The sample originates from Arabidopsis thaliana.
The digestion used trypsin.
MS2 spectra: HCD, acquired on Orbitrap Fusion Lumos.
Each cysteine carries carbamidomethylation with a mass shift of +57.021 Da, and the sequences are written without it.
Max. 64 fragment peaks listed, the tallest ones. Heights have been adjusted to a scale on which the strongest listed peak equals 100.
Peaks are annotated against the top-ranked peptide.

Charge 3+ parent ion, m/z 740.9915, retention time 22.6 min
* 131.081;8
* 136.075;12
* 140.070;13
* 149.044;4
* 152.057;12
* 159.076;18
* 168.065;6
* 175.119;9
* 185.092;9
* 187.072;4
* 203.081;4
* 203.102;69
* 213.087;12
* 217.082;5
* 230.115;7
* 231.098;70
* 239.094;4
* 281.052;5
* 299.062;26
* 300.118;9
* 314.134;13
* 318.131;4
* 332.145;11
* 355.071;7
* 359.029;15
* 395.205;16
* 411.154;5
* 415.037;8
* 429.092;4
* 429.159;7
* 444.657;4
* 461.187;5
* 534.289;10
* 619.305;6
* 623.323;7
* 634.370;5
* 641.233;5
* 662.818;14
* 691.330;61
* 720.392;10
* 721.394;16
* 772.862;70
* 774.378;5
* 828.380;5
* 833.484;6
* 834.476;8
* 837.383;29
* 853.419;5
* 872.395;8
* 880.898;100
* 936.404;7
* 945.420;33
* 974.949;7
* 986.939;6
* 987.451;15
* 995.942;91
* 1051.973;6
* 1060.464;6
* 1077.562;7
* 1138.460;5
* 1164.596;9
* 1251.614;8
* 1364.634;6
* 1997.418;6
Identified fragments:
- 136.075: immonium Y
- 175.119: y1
- 203.102: a2
- 213.087: b2-H2O
- 217.082: int. ES
- 231.098: b2
- 300.118: int. TES-H2O
- 314.134: b3-H2O
- 318.131: int. TES
- 332.145: b3
- 395.205: y3
- 461.187: b4
- 619.305: y12^2
- 623.323: y5
- 662.818: y13^2
- 691.330: y14^2
- 772.862: y15^2
- 828.380: y16-H2O^2
- 837.383: y16^2
- 880.898: y17^2
- 945.420: y18^2
- 986.939: y19-H2O^2
- 995.942: y19^2
- 1060.464: y20^2
- 1364.634: y14-NH3
ID: TETESEYGSGGGGRTEVEYGR - 0.99
Modifications: none; Molecular formula: C90H137N27O39; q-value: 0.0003; Source protein: Uncharacterized protein At5g39570 (At5g39570, Q9FKA5); Location: 152-172; Organism: Arabidopsis thaliana; Neutral mass: 2219.953 Da